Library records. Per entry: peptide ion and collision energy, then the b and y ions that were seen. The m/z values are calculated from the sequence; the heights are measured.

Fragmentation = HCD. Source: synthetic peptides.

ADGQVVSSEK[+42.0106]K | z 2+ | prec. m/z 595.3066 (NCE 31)
147.113	4	y1+
187.071	15	b2+
244.093	5	b3+
317.218	19	y2+
372.151	20	b4+
446.261	5	y3+
471.220	14	b5+
533.293	17	y4+
570.288	3	b6+
620.325	76	y5+
719.393	100	y6+
818.462	59	y7+
946.520	2	y8+
1003.542	10	y9+
1118.569	2	y10+

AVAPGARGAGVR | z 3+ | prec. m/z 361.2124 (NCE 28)
171.113	19	b2+
175.119	6	y1+
242.150	2	b3+
372.217	12	y8++
420.744	62	y9++
456.262	100	y10++
459.267	2	y5+
505.796	7	y11++

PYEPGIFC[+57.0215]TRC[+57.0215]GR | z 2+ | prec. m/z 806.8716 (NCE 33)
175.119	10	y1+
232.140	5	y2+
261.123	30	b2+
390.166	24	b3+
392.171	5	y3+
487.219	3	b4+
544.240	3	b5+
563.766	1	y9++
612.292	100	y10++
657.324	2	b6+
676.814	9	y11++
758.345	7	y12++
809.351	1	y6+
956.419	2	y7+
1126.524	1	y9+
1221.572	2	b10+
1223.577	6	y10+
1352.620	1	y11+
1438.624	3	b12+

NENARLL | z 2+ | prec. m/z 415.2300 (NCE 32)
132.102	17	y1+
244.093	15	b2+
245.186	5	y2+
358.136	2	b3+
401.287	17	y3+
472.324	40	y4+
585.274	5	b5+
586.367	100	y5+
715.410	22	y6+

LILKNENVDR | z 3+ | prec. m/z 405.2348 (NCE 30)
175.119	20	y1+
227.175	11	b2+
290.146	8	y2+
356.224	3	b6++
389.214	8	y3+
437.723	41	y7++
494.265	26	y8++
503.257	14	y4+
550.807	6	y9++
632.300	17	y5+
746.343	100	y6+
874.438	17	y7+
987.522	2	y8+

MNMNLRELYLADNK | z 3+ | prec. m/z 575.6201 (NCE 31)
147.113	20	y1+
246.091	46	b2+
261.156	74	y2+
280.656	3	y5++
362.187	2	y6++
376.183	23	y3+
445.205	4	b7++
447.220	43	y4+
560.304	34	y5+
561.301	19	y9++
617.843	14	y10++
674.865	40	y11++
723.367	28	y6+
740.385	77	y12++
797.406	100	y13++
836.451	4	y7+
889.402	11	b7+
1002.486	11	b8+
1165.549	9	b9+

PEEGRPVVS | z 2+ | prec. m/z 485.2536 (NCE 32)
106.050	9	y1+
205.118	14	y2+
227.103	1	b2+
285.138	2	b5++
333.664	17	b6++
383.198	5	b7++
432.732	2	b8++
569.268	36	b5+
666.321	2	b6+
743.405	2	y7+
765.389	100	b7+
864.457	8	b8+
872.447	2	y8+

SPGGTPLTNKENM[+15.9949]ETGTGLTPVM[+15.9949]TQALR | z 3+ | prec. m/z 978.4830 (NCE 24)
175.119	7	y1+
185.092	3	b2+
242.114	3	b3+
299.135	3	b4+
359.240	3	y3+
400.183	45	b5+
466.255	28	y8++
516.779	14	y9++
610.320	7	b7+
735.382	10	y6+
736.838	7	b14++
787.362	7	b15++
815.872	3	b16++
866.396	7	b17++
894.907	7	b18++
931.503	100	y8+
951.449	24	b19++
1001.973	24	b20++
1032.551	45	y9+
1145.635	7	y10+
1162.565	7	y21++
1202.656	21	y11+
1267.633	31	y23++
1360.725	10	y13+
1461.773	7	y14+

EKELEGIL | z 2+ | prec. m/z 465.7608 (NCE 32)
132.102	100	y1+
245.186	6	y2+
258.145	8	b2+
315.161	5	b5++
387.187	7	b3+
500.271	5	b4+
686.336	22	b6+
799.420	10	b7+

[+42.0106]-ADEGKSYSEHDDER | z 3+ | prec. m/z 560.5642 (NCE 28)
175.119	22	y1+
229.082	27	b2+
304.162	100	y2+
336.141	45	y5++
358.124	11	b3+
419.188	10	y3+
444.178	14	y7++
525.710	5	y8++
534.215	32	y4+
569.226	50	y9++
573.739	6	b10++
630.273	7	b6+
631.252	5	b11++
633.273	13	y10++
661.784	68	y11++
671.274	26	y5+
688.766	41	b12++
726.305	18	y12++
783.819	35	y13++
800.317	10	y6+
887.349	16	y7+
1050.412	7	y8+
1137.444	11	y9+

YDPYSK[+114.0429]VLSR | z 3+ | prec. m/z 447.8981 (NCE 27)
175.119	6	y1+
188.121	1	y3++
262.151	14	y2+
279.098	28	b2+
358.724	4	y5++
375.235	33	y3+
376.150	2	b3+
402.240	5	y6++
474.303	22	y4+
483.772	6	y7++
532.298	100	y8++
539.214	1	b4+
589.812	5	y9++
626.246	1	b5+
716.441	5	y5+
803.473	27	y6+
868.384	1	b6+
966.537	14	y7+

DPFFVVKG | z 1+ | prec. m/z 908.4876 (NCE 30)
204.134	17	y2+
213.087	7	b2+
303.203	14	y3+
360.155	76	b3+
402.271	12	y4+
507.224	92	b4+
549.340	12	y5+
606.292	100	b5+
696.408	4	y6+
705.361	25	b6+
793.461	36	y7+

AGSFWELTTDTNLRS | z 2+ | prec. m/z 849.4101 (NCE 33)
129.066	4	b2+
216.098	22	b3+
262.151	12	y2+
363.166	7	b4+
375.235	5	y3+
489.278	7	y4+
549.246	14	b5+
590.326	49	y5+
678.288	9	b6+
705.353	22	y6+
791.372	5	b7+
806.400	51	y7+
907.448	100	y8+
1020.532	89	y9+
1149.575	81	y10+
1335.654	35	y11+